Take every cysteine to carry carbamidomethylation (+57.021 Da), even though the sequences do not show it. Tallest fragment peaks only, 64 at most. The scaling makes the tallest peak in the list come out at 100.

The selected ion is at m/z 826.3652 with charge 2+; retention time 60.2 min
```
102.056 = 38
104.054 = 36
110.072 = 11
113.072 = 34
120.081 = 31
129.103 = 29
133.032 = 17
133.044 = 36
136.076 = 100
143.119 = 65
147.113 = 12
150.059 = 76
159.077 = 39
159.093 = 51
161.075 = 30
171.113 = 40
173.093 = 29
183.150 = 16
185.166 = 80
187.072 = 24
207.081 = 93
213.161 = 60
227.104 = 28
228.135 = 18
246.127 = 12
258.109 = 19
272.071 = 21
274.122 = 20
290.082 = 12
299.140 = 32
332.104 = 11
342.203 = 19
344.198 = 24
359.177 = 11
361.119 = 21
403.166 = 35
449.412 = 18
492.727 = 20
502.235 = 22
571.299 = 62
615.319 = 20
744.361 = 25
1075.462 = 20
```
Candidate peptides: {"LVECLEGNCAEGLGM": "99%"}
PTMs: only the fixed ones; Chemical formula: C66H110N18O25S3; Mass error: +6.5 ppm; Matched intensity: 45%; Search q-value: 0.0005
Annotation: E immonium 102.056, M immonium 104.054, C(cam) immonium 133.044, y1 150.059, a2 185.166, y2 207.081, b2 213.161, int. GLG 228.135, int. AEG 258.109, int. GNC 332.104, b3 342.203, y4-H2O 359.177, int. CAE 361.119, int. ECL 403.166, b4 502.235, b5 615.319, b6 744.361, b9 1075.462

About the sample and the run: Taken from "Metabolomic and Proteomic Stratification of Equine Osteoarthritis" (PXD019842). Sampled organism(s): Equus caballus. Experimental condition: material: synovial fluid; extract: ProteoMiner depleted. Proteolysis: trypsin. Instrument: Q Exactive.